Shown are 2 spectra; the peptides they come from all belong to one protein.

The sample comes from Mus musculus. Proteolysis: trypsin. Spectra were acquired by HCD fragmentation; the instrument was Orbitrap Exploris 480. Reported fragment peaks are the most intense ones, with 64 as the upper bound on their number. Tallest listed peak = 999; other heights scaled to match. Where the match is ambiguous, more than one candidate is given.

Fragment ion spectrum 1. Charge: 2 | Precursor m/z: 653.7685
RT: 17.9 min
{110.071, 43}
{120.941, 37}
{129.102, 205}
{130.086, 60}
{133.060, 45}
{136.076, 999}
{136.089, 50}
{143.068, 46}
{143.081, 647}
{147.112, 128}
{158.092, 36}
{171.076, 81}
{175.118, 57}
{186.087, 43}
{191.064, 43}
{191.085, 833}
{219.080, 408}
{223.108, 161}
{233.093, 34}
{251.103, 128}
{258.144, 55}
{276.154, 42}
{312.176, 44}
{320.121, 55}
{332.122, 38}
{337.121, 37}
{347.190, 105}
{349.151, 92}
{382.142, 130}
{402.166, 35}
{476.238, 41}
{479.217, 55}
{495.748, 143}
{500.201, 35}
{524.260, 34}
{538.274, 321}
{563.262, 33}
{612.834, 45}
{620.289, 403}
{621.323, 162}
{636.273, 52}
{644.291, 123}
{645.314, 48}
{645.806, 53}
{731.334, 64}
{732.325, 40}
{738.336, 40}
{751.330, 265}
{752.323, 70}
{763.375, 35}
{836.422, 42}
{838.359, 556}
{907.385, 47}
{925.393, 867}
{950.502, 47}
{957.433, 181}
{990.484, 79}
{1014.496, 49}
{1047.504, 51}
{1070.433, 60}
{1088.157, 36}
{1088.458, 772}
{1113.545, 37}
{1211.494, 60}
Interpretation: SMYSSMGSEAEK
Conf.: 99%
Fragment ions:
* 136.08 = imm. Y
* 925.39 = y9
* 191.09 = a2
* 1088.46 = y10
* 838.36 = y8
* 219.08 = b2
* 620.29 = y6
* 751.33 = y7
* 129.10 = y1-H2O
* 223.11 = int(YS-CO)
* 382.14 = b3
* 251.10 = int(YS)
* 147.11 = y1
* 347.19 = y3
* 1070.43 = y10-H2O
* 130.09 = y1-NH3
* 258.14 = y2-H2O
* 907.39 = y9-H2O
* 276.15 = y2
* 476.24 = y4
* 233.09 = int(YS-H2O)
* 563.26 = y5

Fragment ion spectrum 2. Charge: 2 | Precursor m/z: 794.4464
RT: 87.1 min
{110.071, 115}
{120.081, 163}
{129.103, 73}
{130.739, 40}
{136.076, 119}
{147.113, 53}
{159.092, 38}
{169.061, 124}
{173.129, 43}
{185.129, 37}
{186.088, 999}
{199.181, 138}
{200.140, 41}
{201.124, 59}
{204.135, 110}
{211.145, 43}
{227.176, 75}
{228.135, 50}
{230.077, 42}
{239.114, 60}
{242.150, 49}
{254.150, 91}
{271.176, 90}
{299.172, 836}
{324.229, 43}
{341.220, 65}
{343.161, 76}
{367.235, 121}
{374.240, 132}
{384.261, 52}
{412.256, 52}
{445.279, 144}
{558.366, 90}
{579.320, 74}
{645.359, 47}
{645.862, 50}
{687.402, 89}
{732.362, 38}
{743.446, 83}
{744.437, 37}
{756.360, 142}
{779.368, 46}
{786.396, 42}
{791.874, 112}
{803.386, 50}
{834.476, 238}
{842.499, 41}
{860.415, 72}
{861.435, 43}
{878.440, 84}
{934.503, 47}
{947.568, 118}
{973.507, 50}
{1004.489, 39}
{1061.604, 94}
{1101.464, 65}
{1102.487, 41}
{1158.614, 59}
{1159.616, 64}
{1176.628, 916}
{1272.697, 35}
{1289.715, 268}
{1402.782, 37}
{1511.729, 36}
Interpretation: ANLIN[+0.9840]NIFELAGLGK
Conf.: 85%
Could also be: none of these, 15%
Fragment ions:
* 186.09 = b2
* 1176.63 = y11
* 299.17 = b3
* 1289.72 = y12
* 834.48 = y8
* 120.08 = imm. F
* 445.28 = y5
* 199.18 = int(LI-CO)
* 374.24 = y4
* 169.06 = b2-NH3
* 947.57 = y9
* 204.14 = y2
* 1061.60 = y10
* 558.37 = y6
* 271.18 = a3
* 687.40 = y7
* 343.16 = int(IN[+0.9840]N)
* 227.18 = int(LI)
* 129.10 = y1-H2O
* 341.22 = int(NLI)
* 1159.62 = y11-H2O iso1
* 1158.61 = y11-H2O
* 147.11 = y1
* 384.26 = a4
* 412.26 = b4
* 228.14 = int(NL)
* 645.86 = y12++ iso1
* 242.15 = int(LAG)
* 645.36 = y12++
* 230.08 = int(N[+0.9840]N)
* 200.14 = int(NL-CO)
* 1402.78 = y13
* 185.13 = int(LA)
* 1272.70 = y12-NH3

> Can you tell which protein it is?
Leucyl-cystinyl aminopeptidase (Lnpep, Q8C129).

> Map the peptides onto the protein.
ANLINNIFELAGLGK (729-743), SMYSSMGSEAEK (879-890).

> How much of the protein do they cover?
Coverage: 27 of 1025 residues, 3%.